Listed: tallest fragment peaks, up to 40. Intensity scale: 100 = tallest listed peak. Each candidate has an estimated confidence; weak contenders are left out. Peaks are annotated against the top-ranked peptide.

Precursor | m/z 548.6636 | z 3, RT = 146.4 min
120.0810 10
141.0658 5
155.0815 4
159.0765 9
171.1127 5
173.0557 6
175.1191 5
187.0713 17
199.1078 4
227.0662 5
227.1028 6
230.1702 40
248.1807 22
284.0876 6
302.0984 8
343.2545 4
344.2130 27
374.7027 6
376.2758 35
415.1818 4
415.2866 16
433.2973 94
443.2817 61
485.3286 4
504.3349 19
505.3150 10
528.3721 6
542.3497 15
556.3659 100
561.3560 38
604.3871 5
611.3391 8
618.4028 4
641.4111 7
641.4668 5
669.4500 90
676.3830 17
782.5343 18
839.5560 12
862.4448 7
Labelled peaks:
y_1 +K[+229.1629]	376.2758
y_2 +G	433.2973
y_3 +A	504.3349
y_4 +G	561.3560
y_5 +D	676.3830
y_7 +GE	862.4448
b_1 +[+229.1629]-N	344.2130
b_2 +V	443.2817
b_3 +L	556.3659
b_4 +L	669.4500
b_5 +L	782.5343
b_6 +G	839.5560
a_2	415.2866
a_3	528.3721
internal GE-CO	159.0765
internal LG	171.1127
internal DG	173.0557
internal GE	187.0713
internal GED-H2O	284.0876
internal GED	302.0984
internal LGED	415.1818
whole tag	230.1702
Leading candidate: [+229.1629]-NVLLLGEDGAGK[+229.1629] [0.99]
Modifications: a TMT 6/10/11-plex tag on the N-terminus and a TMT 6/10/11-plex tag on K12
Mass error: +1.8 ppm
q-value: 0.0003
Protein: Cytoplasmic dynein 1 light intermediate chain 1 (DYNC1LI1, Q9Y6G9)
Taxon: Homo sapiens
Order not fixed by the main ion series: none

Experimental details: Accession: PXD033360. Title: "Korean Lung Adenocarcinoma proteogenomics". Biological source: Homo sapiens. Sample conditions: material: lung tissue; clinical group: never-smoker lung adenocarcinoma without EGFR or ALK alteration; extract: tryptic peptides, high-pH reversed-phase fraction, global proteome; fraction: 5. Protein cleavage by trypsin. Acquisition details: instrument Q Exactive, fragmentation HCD.